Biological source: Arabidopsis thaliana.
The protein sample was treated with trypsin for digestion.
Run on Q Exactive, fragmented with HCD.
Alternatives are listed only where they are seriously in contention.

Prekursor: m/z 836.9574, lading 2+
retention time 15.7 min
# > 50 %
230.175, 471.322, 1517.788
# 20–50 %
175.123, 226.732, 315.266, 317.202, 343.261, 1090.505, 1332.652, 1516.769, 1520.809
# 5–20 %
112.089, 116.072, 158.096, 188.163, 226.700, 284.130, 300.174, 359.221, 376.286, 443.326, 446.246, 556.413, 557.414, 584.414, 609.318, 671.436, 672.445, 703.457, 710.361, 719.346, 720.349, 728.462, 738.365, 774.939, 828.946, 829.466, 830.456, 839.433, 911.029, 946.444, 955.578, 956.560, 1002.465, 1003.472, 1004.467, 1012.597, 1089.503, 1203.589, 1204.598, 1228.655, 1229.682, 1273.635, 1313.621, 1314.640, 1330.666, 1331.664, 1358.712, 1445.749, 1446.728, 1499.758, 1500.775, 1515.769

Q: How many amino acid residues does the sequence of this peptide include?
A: Number of residues: 14.

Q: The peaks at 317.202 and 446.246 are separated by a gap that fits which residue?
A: With a residue mass of 129.043, glutamate (E) matches the gap of 129.044.

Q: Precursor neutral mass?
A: That works out to 1671.900 Da: (m/z − 1.00728) × 2.

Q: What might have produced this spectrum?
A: (tmt)-IQISGPEGSEEAAR (99%)

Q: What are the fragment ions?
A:
112.089: imm. R-NH3
158.096: y1-NH3+
175.123: y1+
230.175: tag ion
284.130: internal GPE
300.174: y3-NH3+
315.266: a1+
317.202: y3+
343.261: b1+
443.326: a2+
446.246: y4+
471.322: b2+
556.413: a3+
584.414: b3+
671.436: b4+
719.346: y7+
728.462: b5+
1002.465: y10+
1089.503: y11+
1313.621: y13-NH3+
1330.666: y13+

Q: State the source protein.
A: (thale cress) hypothetical protein (AT9943_LOCUS14584, A0A7G2F0P1), residues 538 to 551 (shared; other genes: 4).

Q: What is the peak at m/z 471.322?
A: m/z 471.322 = b2+; the first 2 residues (IQ), charge 1+.

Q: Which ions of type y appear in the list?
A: y1, y3, y4, y7, y10, y11 and y13.

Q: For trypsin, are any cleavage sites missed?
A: Zero missed sites.